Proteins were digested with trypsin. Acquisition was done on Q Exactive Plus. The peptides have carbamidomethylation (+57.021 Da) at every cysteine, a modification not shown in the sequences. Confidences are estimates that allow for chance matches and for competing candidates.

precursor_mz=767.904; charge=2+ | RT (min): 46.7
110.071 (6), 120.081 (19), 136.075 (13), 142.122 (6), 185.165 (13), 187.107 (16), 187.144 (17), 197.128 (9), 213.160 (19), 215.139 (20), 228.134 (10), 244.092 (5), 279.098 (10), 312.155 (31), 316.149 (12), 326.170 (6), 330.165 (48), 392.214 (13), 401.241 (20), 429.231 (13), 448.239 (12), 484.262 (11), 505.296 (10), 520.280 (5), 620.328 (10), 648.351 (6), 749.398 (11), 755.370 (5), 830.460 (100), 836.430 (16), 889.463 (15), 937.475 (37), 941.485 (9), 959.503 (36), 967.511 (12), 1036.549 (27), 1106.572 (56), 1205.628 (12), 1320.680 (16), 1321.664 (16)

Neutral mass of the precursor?
Using (m/z − 1.00728) × 2, the mass is 1533.793 Da.

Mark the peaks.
{"392.214": "y4", "505.296": "y5 +L", "620.328": "y6 +D", "830.460": "y8 +PL", "959.503": "y9 +E", "1106.572": "y10 +F", "1205.628": "y11 +V", "1320.680": "y12 +D", "215.139": "b2 +LT", "330.165": "b3 +D", "429.231": "b4 +V", "941.485": "y9-18", "197.128": "b2-18", "312.155": "b3-18", "187.144": "a2", "401.241": "a4", "316.149": "TDV internal", "326.170": "PLD internal", "120.081": "immonium F"}

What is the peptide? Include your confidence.
LTDVFEPLDLTGSK, high, 99%